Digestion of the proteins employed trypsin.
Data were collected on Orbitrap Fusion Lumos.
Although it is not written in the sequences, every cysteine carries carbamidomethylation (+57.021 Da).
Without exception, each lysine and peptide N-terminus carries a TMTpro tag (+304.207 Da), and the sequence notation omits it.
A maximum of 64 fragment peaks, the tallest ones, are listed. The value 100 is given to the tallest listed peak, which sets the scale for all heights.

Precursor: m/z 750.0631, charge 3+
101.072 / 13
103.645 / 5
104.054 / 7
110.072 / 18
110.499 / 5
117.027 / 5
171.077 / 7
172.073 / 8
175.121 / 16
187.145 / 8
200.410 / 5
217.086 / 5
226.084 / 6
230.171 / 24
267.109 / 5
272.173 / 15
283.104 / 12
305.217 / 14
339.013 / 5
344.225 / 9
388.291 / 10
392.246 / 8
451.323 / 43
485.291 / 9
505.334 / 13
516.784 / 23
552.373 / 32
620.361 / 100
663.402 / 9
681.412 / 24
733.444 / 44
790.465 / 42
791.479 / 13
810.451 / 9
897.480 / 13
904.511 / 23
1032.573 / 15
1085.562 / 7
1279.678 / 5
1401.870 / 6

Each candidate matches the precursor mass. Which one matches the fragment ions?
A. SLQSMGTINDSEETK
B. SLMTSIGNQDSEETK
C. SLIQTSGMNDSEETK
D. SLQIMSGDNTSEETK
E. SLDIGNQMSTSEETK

E, sequence SLDIGNQMSTSEETK.

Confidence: 0.99
Ions assigned: 101.07: imm Q, 104.05: imm M, 172.07: internal GN, 305.22: intact tag, 392.25: b1, 451.32: y1, 505.33: b2, 552.37: y2, 620.36: b3, 663.40: y3-H2O, 681.41: y3, 733.44: b4, 790.47: b5, 810.45: y4, 897.48: y5, 904.51: b6, 1032.57: b7, 1085.56: y7